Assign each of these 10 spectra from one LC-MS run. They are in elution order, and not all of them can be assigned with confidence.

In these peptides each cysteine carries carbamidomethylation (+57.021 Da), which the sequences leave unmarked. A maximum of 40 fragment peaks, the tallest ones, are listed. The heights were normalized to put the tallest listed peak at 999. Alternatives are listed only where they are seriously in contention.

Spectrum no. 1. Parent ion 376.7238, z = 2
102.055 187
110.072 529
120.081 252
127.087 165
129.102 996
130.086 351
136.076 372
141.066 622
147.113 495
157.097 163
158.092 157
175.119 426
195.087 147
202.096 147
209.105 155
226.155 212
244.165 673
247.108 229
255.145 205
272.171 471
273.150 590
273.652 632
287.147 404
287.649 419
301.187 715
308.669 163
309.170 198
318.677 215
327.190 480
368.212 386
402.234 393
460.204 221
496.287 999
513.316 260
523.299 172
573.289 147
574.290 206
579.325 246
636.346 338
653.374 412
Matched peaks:
158.092	y1-17
175.119	y1
226.155	b2
255.145	y2-17
272.171	y2
368.212	p-17^2
Rank 1: KPTPGPR (very weak, 35%); alternatively something unlisted (moderate, 65%)

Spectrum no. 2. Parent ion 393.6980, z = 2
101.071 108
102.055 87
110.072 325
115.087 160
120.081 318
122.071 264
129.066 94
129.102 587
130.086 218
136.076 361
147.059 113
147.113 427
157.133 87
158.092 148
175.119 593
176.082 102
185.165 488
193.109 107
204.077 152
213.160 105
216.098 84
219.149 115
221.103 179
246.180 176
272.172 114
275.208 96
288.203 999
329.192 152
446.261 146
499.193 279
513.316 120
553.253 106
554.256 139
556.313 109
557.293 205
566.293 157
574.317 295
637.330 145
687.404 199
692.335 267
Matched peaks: nothing assigned
Rank 1: not identified

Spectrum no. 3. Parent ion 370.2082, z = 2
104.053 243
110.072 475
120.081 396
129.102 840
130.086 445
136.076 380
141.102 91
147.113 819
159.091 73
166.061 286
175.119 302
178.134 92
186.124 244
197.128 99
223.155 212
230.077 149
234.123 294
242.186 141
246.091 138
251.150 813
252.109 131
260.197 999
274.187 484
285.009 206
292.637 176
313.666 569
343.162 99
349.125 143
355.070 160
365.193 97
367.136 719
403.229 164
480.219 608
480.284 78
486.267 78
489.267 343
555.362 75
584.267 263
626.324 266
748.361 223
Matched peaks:
110.072	imm(H)
129.102	y1-18
130.086	y1-17
147.113	y1
242.186	y2-18
260.197	y2
343.162	b4
480.219	b5
Rank 1: TPSGHIK (weak, 40%); alternatively LHGTPSK (very weak, 10%); alternatively something unlisted (weak, 50%)
Different peptides fit this precursor.

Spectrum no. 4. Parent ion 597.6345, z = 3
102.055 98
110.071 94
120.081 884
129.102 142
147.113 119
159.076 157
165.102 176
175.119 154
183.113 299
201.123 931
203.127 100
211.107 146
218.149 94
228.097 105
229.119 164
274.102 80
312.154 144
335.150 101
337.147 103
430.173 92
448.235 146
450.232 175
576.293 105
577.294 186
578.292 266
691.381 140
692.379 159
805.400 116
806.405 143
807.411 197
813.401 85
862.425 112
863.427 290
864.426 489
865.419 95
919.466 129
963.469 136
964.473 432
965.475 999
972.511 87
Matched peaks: nothing assigned
Rank 1: none found

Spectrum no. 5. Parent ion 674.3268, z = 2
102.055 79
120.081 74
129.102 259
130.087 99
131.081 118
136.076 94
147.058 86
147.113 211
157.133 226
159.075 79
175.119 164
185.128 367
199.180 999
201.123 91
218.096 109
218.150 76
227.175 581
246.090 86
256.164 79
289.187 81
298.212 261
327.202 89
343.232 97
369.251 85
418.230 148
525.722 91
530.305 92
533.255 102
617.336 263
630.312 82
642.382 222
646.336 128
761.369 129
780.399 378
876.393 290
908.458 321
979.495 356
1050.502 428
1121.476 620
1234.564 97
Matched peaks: nothing assigned
Rank 1: unassigned
Part of the spectrum fits: ALIAAQYSGAQVR/2 at m/z 674.37, with y1 175.119, b2 185.128, b3 298.212, b4 369.251, y5 530.305, y6 617.336, y7 780.399, y8 908.458, y9 979.495

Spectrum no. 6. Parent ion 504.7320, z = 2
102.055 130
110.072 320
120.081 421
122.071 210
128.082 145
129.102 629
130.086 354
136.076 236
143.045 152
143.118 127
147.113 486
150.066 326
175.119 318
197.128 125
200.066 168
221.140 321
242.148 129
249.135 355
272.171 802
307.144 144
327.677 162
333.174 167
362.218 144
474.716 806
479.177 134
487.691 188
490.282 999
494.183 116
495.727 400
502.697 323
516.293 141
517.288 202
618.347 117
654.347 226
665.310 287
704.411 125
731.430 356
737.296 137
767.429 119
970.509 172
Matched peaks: nothing assigned
Rank 1: none found

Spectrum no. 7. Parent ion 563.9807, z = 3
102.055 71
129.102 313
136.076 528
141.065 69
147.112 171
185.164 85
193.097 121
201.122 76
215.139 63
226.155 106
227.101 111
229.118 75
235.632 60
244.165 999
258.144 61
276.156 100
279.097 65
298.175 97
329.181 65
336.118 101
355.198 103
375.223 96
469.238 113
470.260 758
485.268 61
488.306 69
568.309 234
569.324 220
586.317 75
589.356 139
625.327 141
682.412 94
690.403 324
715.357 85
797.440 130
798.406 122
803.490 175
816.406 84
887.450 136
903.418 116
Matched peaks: nothing assigned
Rank 1: no peptide assigned

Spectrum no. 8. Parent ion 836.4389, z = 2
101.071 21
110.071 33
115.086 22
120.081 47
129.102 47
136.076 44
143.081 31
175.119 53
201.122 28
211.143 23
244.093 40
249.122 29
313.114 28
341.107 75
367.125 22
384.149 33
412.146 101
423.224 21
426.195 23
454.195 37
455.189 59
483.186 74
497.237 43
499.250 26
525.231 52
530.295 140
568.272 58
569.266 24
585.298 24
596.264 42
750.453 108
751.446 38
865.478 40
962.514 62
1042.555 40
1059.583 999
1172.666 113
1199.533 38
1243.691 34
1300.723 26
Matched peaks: nothing assigned
Rank 1: no peptide assigned

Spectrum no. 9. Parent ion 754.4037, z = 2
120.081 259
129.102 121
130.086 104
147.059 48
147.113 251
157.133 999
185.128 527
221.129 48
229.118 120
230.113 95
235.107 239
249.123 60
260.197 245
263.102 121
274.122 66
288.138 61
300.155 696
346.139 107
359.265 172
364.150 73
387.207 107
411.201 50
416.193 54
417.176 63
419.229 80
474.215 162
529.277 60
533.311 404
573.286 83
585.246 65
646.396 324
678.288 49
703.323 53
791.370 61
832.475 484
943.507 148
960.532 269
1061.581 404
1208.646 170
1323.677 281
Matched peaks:
120.081	imm(F)
129.102	y1-18
130.086	y1-17
147.113	y1
157.133	a2
185.128	b2
229.118	internal LD
230.113	internal TQ
300.155	b3
832.475	y7
1208.646	y10
1323.677	y11
Rank 1: ALDTQFKELDVTK (weak, 45%); alternatively ALDTFQKELDVTK (very weak, 25%); alternatively something unlisted (very weak, 30%)
The peaks leave doubt about the order of one residue pair.

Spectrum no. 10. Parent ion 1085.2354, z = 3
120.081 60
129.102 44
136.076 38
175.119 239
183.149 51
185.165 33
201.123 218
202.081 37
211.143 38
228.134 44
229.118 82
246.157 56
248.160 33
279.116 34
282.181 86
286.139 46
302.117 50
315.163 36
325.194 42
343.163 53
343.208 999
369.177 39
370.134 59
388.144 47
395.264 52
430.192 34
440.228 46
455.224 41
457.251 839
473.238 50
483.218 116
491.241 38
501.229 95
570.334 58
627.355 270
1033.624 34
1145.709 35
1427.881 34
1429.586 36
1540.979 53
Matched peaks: nothing assigned
Rank 1: no reliable match

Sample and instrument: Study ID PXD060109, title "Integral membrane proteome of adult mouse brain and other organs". Organism: Mus musculus. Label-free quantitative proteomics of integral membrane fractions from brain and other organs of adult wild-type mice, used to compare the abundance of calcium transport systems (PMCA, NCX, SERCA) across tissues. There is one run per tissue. Membrane preparations extracted with 100 mM Na2CO3 pH 11, pellets solubilized in ComplexioLyte91, short SDS-PAGE, in-gel tryptic digestion; nanoLC C18 reversed-phase, LTQ Orbitrap XL (also Q Exactive HF-X), label-free quantification. Sample conditions: genotype: wild type; material: skeletal muscle; extract: integral membrane fraction (carbonate-extracted); time: adult. Protease: trypsin.